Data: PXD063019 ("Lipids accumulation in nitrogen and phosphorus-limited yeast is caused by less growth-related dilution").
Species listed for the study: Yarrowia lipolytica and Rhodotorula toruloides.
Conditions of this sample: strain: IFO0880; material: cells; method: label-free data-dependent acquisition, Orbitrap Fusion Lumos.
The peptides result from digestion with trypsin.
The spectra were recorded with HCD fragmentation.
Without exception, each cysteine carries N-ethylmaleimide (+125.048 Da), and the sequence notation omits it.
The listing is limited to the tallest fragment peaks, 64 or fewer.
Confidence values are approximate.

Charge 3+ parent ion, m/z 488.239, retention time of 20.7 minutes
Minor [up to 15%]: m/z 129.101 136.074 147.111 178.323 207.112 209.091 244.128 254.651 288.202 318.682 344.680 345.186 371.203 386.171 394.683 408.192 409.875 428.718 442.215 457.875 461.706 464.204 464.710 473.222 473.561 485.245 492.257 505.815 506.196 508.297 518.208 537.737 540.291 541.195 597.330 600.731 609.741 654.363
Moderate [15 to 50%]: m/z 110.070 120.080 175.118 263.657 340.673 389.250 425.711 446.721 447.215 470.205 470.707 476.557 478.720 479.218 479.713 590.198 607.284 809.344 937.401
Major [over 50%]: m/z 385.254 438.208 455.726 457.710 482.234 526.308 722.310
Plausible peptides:
#1 RTSFDDSQHTIR: 0.99
Formula: C60H95N21O22
Intensity explained: 37%
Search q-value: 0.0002
Residues whose order the peaks leave open: R1-S3
Annotated peaks: b6 722.310, parent-H2O 3+ 482.234, y4 526.308, y3 389.250, b5 607.284, y1 175.118, b8 937.401, b7 809.344, y4 2+ 263.657, H immonium 110.070, F immonium 120.080, y6 2+ 371.203, y7 2+ 428.718, b4 492.257, y4-H2O 2+ 254.651, b3 345.186, b9 2+ 537.737, y4-H2O 508.297, y5 654.363, y2 288.202, y5-H2O 2+ 318.682